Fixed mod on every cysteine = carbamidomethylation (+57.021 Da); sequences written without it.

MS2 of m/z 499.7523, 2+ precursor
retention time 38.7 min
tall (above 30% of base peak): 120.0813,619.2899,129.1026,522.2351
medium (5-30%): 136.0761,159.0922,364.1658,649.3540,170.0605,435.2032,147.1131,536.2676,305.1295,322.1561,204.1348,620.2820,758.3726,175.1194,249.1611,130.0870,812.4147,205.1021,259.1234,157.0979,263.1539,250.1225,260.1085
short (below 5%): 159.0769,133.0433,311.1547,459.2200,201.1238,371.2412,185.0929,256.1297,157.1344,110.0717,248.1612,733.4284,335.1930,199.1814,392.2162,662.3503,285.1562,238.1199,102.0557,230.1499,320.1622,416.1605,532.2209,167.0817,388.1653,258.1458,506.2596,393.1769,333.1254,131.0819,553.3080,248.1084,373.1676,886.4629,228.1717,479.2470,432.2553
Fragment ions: 147.1131 [y1], 248.1612 [y2], 335.1930 [y3], 392.2162 [y4], 479.2470 [y5], 536.2676 [y6], 649.3540 [y7], 812.4147 [y8], 129.1026 [y1-H2O], 130.0870 [y1-NH3], 230.1499 [y2-H2O], 322.1561 [a2], 258.1458 [LGS internal], 136.0761 [imm(Y)], 159.0922 [imm(W)]
ID: WYLGSGSTK 0.99
Mods: none
Molecular formula: C46H67N11O14
Theoretical neutral mass: 997.4869 Da
Precursor mass error: +3.2 ppm
Matched intensity: 30%
Bond coverage: 8 of 8
Measured neutral mass: 997.490 Da
Another precursor seems to contribute: VKYITGAFPSACGK [z=3] - 204.1348 [y2], 228.1717 [b2], 364.1658 [y3], 435.2032 [y4], 522.2351 [y5], 619.2899 [y6], 733.4284 [b7]

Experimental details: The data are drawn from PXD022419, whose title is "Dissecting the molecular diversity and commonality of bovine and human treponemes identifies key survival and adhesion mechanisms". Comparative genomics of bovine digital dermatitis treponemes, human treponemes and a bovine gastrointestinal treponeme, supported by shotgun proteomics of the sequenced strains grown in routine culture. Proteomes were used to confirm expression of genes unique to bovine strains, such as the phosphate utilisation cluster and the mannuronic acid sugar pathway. The sample: material: cell pellet. Digestion protease: trypsin. Spectra from Q Exactive.